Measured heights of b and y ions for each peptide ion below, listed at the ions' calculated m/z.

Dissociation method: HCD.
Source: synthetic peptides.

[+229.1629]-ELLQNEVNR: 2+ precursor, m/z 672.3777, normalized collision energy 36
175.119	77	y1
289.162	13	y2
359.213	100	b1
388.230	36	y3
472.297	90	b2
517.273	12	y4
585.381	96	b3
631.316	15	y5
713.440	86	b4
759.374	24	y6
827.482	51	b5
872.458	40	y7
956.525	74	b6
985.543	68	y8
1055.593	12	b7

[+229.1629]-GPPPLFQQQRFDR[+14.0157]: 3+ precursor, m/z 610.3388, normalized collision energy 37
189.135	100	y1
226.119	4	y3^2
287.192	84	b1
304.162	5	y2
384.244	77	b2
451.230	12	y3
481.297	6	b3
496.257	5	y7^2
578.350	7	b4
674.860	11	y10^2
691.434	85	b5
723.386	19	y11^2
771.912	37	y12^2
820.941	61	b12^2
966.561	7	b7
1348.712	5	y10

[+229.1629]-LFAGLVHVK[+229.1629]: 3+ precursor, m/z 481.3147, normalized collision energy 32
306.705	96	y3^2
343.254	6	b1
356.239	10	y4^2
376.276	75	y1
441.292	1	y6^2
475.344	100	y2
476.811	2	y7^2
484.300	29	b7^2
490.323	6	b2
533.834	5	b8^2
550.345	3	y8^2
561.360	7	b3
612.403	58	y3
618.381	59	b4
711.471	7	y4
731.465	95	b5
830.534	80	b6
881.577	1	y6
967.593	1	b7

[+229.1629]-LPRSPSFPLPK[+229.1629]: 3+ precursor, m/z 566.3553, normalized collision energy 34
237.168	16	y2^2
298.708	11	b3^2
342.224	15	b4^2
343.254	16	b1
376.276	9	y1
415.771	2	y5^2
434.266	10	b6^2
473.328	100	y2
507.800	25	b7^2
556.327	38	b8^2
586.413	8	y3
596.408	2	b3
612.869	37	b9^2
677.906	30	y10^2
683.465	28	y4
830.534	2	y5
1014.593	9	b7
1224.730	4	b9